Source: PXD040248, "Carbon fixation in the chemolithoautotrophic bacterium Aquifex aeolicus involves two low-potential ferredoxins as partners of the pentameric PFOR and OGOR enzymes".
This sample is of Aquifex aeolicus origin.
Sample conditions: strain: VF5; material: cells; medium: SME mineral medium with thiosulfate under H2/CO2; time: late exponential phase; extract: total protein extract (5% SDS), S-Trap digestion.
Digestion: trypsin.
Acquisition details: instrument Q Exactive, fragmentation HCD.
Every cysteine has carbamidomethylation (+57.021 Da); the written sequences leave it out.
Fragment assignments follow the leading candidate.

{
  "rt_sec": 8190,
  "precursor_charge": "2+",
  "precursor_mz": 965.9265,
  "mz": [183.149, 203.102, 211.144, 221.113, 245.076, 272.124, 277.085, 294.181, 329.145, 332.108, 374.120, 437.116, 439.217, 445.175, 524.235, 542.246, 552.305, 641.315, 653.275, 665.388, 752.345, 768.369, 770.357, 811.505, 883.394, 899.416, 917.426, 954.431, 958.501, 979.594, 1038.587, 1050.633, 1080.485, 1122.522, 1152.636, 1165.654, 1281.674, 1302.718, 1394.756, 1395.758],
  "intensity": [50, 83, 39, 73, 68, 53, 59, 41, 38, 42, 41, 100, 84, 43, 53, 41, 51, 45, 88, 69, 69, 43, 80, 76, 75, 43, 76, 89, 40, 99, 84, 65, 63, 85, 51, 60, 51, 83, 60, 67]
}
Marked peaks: 221.113: y2, 542.246: b5, 770.357: b7, 917.426: b8, 1080.485: b9, 203.102: y2-H2O, 524.235: b5-H2O, 653.275: b6-H2O, 752.345: b7-H2O, 899.416: b8-H2O, 332.108: internal SDE, 374.120: internal DEE, 641.315: internal PISDEV
Peptide candidates: {"EPISDEVFYLDEEGSTT": 0.90}
Chemical formula: C84H123N17O35; Calculated mass: 1929.8367 Da; Mass error: +0.9 ppm; Cleavages seen: 5 of 16; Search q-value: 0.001; Protein: N(4)-bis(aminopropyl)spermidine synthase (bpsA, O67635); Order taken from the database: E1-D5, E6-V7, L10-S15